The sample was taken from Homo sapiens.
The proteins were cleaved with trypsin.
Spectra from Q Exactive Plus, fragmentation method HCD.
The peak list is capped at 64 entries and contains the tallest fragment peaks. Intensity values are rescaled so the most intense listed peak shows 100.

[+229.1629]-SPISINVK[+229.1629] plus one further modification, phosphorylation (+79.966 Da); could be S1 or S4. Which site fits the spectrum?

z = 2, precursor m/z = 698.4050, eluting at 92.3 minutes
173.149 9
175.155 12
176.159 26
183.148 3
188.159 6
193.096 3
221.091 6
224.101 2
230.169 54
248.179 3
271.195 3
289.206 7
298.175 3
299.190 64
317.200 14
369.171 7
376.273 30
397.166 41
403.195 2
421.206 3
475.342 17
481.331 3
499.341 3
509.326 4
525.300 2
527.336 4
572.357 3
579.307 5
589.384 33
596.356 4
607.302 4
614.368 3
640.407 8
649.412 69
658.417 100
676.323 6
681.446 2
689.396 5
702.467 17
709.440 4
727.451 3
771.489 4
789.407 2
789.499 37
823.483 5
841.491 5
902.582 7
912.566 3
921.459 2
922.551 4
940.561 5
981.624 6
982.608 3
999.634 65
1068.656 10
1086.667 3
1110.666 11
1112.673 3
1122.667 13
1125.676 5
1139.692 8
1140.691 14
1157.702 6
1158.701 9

Agreement with b1 at 397.166, y5 at 789.499 and y7 at 999.634 is found for S1 but not for S4. With the modification at S1, the peptide reads [+229.1629]-S[+79.9663]PISINVK[+229.1629].

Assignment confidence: near certain, 99%
What each peak is:
mz,ion
376.273,y1
475.342,y2
589.384,y3
702.467,y4
789.499,y5
902.582,y6
999.634,y7
397.166,b1
607.302,b3
921.459,b6
572.357,y3-NH3
771.489,y5-H2O
981.624,y7-H2O
982.608,y7-NH3
509.326,b3-H3PO4
596.356,b4-H3PO4
676.323,b4-H2O
709.440,b5-H3PO4
789.407,b5-H2O
823.483,b6-H3PO4
922.551,b7-H3PO4
369.171,a1
579.307,a3
649.412,p-H3PO4^2
689.396,p-H2O^2
298.175,PIS internal
525.300,PISIN internal
230.169,tag ion